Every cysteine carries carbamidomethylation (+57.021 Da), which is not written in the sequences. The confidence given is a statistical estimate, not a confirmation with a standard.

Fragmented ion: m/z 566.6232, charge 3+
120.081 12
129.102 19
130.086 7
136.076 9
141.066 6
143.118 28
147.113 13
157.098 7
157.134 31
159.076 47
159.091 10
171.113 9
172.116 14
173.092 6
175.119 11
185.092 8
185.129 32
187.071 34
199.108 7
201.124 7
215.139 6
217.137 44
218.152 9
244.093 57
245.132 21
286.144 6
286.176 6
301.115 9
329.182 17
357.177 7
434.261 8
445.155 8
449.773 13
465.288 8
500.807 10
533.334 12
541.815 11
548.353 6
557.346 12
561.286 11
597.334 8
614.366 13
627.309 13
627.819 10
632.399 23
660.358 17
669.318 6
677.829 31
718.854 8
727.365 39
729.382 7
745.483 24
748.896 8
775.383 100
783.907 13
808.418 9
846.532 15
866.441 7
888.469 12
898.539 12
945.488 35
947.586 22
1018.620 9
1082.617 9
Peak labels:
  175.119 y1
  557.346 y5
  614.366 y6
  729.382 y7
  866.441 y8
  627.309 y11 2+
  677.829 y12 2+
  727.365 y13 2+
  783.907 y14 2+
  245.132 b2
  597.334 y6-NH3
  669.318 y12-NH3 2+
  718.854 y13-NH3 2+
  775.383 y14-NH3 2+
  217.137 a2
  286.176 internal-TAL
Proposed sequence: MLVTCLNHDGPTALR
Est. probability: 0.99
Modifications: only the fixed ones | Formula: C71H120N22O22S2 | Precursor error: +5.2 ppm | Share of listed intensity explained: 32% | Precursor neutral mass: 1696.848 Da | Order taken from the database: C5-N7, P11-L14

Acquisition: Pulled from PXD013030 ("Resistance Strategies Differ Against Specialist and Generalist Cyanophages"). The sample: organism: Synechococcus; treatment: cyanophage infection. The protein sample was treated with trypsin for digestion. Mass spectrometer Q Exactive, fragmentation HCD.